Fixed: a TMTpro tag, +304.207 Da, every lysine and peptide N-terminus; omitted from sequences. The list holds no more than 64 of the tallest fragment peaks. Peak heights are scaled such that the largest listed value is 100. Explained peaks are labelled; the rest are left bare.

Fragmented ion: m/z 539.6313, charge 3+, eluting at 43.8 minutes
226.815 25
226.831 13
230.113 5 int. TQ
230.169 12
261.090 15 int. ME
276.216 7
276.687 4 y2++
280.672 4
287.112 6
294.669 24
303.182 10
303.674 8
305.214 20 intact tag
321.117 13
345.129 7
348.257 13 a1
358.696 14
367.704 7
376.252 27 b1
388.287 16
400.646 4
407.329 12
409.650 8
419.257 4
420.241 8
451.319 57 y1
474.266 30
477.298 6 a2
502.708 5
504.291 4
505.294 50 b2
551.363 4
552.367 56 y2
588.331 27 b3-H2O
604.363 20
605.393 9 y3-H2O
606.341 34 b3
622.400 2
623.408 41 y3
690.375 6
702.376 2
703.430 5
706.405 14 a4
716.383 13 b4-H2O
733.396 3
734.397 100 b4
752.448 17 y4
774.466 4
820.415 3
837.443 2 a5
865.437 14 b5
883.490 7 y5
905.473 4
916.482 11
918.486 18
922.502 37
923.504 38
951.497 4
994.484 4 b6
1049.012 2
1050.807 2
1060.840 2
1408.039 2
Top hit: AETQMEATK
ID confidence: 99%
PTMs: only the fixed ones
Elemental formula: C56[13C]14H119N13[15N]4O23S
Monoisotopic mass: 1615.8737 Da
Mass error: -1.0 ppm
Matched intensity: 57%
From protein: Pkn protein (pkn, Q6MIK7)
Residues: 174-182
Neutral mass: 1615.872 Da
Order not shown by the fragments: none

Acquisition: The sample was obtained from Bdellovibrio bacteriovorus HD100. Recorded for this sample: strain: HD100 and K-12 MG1655; material: cell pellet; genotype: wild type; medium: Ca/HEPES buffer. Proteolysis was carried out with trypsin. MS instrument: Orbitrap Fusion Lumos.